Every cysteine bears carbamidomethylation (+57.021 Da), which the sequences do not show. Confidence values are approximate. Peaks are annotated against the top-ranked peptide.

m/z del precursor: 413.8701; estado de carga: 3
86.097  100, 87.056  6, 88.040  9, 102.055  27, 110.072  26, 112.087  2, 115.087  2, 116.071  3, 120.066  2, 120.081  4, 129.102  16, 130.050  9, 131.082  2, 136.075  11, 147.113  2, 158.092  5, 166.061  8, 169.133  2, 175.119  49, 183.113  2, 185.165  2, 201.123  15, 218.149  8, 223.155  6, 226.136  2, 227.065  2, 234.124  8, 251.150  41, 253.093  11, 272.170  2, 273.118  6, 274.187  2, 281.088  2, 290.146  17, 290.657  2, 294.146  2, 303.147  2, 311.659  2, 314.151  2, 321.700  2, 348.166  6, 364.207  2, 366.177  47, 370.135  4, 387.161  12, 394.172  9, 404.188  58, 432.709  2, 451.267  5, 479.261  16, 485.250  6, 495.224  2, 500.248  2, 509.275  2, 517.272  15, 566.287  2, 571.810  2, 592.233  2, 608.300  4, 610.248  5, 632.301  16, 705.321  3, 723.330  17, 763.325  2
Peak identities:
175.119: y1
290.146: y2
404.188: y3
517.272: y4
632.301: y5
251.150: b2
366.177: b3
479.261: b4
608.300: b5
723.330: b6
158.092: y1-NH3
273.118: y2-NH3
387.161: y3-NH3
500.248: y4-NH3
348.166: b3-H2O
705.321: b6-H2O
223.155: a2
451.267: a4
253.093: int(HD)
86.097: immonium L/I
87.056: immonium N
88.040: immonium D
102.055: immonium E
110.072: immonium H
112.087: immonium R-NH3
Top hit: LHDLEDLNDR
Confidence in the match: almost certain, 99%
Also possible: none close
Modified residues: none; Formula: C51H82N16O20; Calculated mass: 1238.5891 Da; Share of listed intensity explained: 77%; Backbone bonds with an ion: 8 of 9; Protein: phosphoenolpyruvate--protein phosphotransferase (ptsP, A0A0H3C823); Protein positions: 307-316; Taxon: Caulobacter vibrioides; Measured neutral mass: 1238.588 Da; Residues the ladder does not order: L1-H2

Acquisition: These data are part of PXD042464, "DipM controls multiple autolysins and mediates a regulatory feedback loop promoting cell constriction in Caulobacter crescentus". The biological source of the sample is Caulobacter vibrioides. The sample: strain: NA1000 derivative; material: cells; extract: anti-FLAG co-immunoprecipitation after formaldehyde crosslinking. The peptides come from proteins digested with trypsin. Acquisition details: instrument Q Exactive Plus, fragmentation HCD.